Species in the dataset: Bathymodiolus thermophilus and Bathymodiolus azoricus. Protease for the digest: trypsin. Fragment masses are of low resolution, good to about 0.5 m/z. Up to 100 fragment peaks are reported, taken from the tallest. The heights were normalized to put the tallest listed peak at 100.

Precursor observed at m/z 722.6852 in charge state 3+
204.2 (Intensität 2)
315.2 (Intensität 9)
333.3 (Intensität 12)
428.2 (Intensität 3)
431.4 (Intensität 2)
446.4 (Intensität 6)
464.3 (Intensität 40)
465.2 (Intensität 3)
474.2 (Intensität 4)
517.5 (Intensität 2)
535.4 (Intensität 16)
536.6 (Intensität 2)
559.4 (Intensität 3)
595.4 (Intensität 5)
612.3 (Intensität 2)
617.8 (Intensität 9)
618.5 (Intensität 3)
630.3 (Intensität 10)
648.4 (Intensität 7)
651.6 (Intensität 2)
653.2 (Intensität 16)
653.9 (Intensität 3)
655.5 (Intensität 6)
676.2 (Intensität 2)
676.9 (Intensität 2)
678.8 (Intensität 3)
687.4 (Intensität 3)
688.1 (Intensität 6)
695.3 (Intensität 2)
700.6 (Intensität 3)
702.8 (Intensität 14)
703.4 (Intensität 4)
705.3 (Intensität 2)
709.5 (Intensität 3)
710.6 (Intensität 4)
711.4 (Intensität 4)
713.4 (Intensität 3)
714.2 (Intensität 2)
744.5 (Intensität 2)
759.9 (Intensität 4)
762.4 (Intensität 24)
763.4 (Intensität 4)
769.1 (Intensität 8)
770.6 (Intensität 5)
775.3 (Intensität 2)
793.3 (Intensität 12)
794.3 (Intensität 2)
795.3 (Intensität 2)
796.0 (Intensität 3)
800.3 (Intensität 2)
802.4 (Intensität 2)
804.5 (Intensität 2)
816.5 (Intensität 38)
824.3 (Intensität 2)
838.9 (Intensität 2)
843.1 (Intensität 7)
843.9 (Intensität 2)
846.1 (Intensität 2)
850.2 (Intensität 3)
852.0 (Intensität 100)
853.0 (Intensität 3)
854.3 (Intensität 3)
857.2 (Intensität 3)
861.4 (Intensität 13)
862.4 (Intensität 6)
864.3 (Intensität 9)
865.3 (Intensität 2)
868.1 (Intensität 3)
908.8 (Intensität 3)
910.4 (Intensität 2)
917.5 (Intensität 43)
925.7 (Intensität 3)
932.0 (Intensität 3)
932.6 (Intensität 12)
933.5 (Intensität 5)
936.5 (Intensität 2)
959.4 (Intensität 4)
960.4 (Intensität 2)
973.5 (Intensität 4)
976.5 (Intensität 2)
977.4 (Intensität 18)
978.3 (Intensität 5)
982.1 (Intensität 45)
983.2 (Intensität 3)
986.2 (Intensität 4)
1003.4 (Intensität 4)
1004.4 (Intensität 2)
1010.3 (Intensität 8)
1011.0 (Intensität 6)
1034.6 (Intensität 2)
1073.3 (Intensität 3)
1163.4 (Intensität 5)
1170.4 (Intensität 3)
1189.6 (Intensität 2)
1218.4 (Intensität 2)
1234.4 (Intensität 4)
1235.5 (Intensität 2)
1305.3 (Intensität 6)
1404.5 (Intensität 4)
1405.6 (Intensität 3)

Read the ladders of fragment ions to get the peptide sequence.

Precursor: m/z 722.6852; charge: 3+; neutral mass: 2165.034 Da.

y ions, from the C-terminus, starting at water plus a proton (19.018):
y2 204.2: +185.2 = a mass that would fit A + N, or G + K/Q
y3 333.3: +129.1 = E
y4 464.3: +131.0 = M
y5 535.4: +71.1 = A
y6 648.4: +113.0 = L/I
y7 762.4: +114.0 = N
y8 861.4: +99.0 = V
y9 932.6: +71.2 = A
y10 1003.4: +70.8 = A
y(n) 1189.6: +186.2 = a mass that would fit W, or A + D, or E + G, or S + V
Whole peptide (MH+) minus the last y ion: 976.4 = an unresolved gap

For the b series, read from the N-terminus and start from a proton (1.007):
b(n) 559.4: +558.4 = an unresolved gap
b(n) 630.3: +70.9 = A
b(n) 793.3: +163.0 = Y
b(n) 864.3: +71.0 = A
b(n) 977.4: +113.1 = L/I
b(n) 1034.6: +57.2 = G

b 1034.6 plus y 1003.4 differs from the neutral mass plus two protons by 129.0 = E

These singly charged ions give only part of the sequence: <gap 558.4>AYALGEAAVNLAME<gap 185.2>. Read L as L or I.

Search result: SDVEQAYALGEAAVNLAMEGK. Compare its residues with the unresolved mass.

The gap of 558.4 is SDVEQ, calculated 558.229.
The gap of 185.2 is GK, calculated 185.116.
The peptide's calculated mass is 2165.031 Da.

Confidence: 99%
Labelled peaks:
| m/z | ion |
|---|---|
| 204.2 | y2 |
| 315.2 | y3-H2O |
| 333.3 | y3 |
| 464.3 | y4 |
| 465.2 | y4 isotope |
| 535.4 | y5 |
| 536.6 | y5 isotope |
| 559.4 | b5 |
| 595.4 | y12^2+ |
| 612.3 | b6-H2O |
| 617.8 | b12^2+ |
| 630.3 | b6 |
| 648.4 | y6 |
| 653.2 | b13^2+ |
| 687.4 | y14^2+ |
| 702.8 | b14^2+ |
| 762.4 | y7 |
| 763.4 | y7 isotope |
| 769.1 | y15^2+ |
| 793.3 | b7 |
| 794.3 | b7 isotope |
| 804.5 | y16^2+ |
| 816.5 | b16^2+ |
| 852.0 | b17^2+ |
| 861.4 | y8 |
| 862.4 | y8 isotope |
| 864.3 | b8 |
| 865.3 | b8 isotope |
| 917.5 | b18^2+ |
| 932.6 | y9 |
| 933.5 | y9 isotope |
| 977.4 | b9 |
| 978.3 | b9 isotope |
| 982.1 | b19^2+ |
| 1003.4 | y10 |
| 1004.4 | y10 isotope |
| 1034.6 | b10 |
| 1189.6 | y12 |